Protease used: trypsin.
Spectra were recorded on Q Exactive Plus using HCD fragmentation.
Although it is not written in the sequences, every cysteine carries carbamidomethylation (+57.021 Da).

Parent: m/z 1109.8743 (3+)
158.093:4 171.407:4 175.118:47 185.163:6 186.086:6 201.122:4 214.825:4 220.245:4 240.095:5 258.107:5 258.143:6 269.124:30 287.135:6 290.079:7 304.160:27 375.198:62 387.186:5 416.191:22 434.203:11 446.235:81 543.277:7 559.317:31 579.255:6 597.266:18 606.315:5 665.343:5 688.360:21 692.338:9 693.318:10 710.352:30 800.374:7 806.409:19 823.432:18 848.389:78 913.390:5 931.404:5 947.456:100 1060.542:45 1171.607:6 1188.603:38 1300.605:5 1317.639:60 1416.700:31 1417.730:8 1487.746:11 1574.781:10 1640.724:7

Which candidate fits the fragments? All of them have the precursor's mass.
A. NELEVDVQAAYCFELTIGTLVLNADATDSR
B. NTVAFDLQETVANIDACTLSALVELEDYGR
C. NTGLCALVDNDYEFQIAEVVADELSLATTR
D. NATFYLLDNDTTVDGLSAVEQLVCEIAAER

NATFYLLDNDTTVDGLSAVEQLVCEIAAER, candidate D. b and y ions that find a matching peak: 1 for A, 1 for B, 1 for C and 21 for D.

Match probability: 99%
Peak annotations:
m/z 158.093: a2
m/z 175.118: y1
m/z 186.086: b2
m/z 201.122: int. TV
m/z 240.095: int. EQ-H2O
m/z 258.107: int. EQ
m/z 258.143: int. GLS
m/z 269.124: b3-H2O
m/z 287.135: b3
m/z 290.079: int. CE
m/z 304.160: y2
m/z 375.198: y3
m/z 387.186: int. SAVE
m/z 416.191: b4-H2O
m/z 434.203: b4
m/z 446.235: y4
m/z 559.317: y5
m/z 579.255: b5-H2O
m/z 597.266: b5
m/z 688.360: y6
m/z 692.338: b6-H2O
m/z 693.318: b6-NH3
m/z 710.352: b6
m/z 806.409: b7-NH3
m/z 823.432: b7
m/z 848.389: y7
m/z 947.456: y8
m/z 1060.542: y9
m/z 1188.603: y10
m/z 1300.605: y11-NH3
m/z 1317.639: y11
m/z 1416.700: y12
m/z 1487.746: y13
m/z 1574.781: y14
m/z 1640.724: b15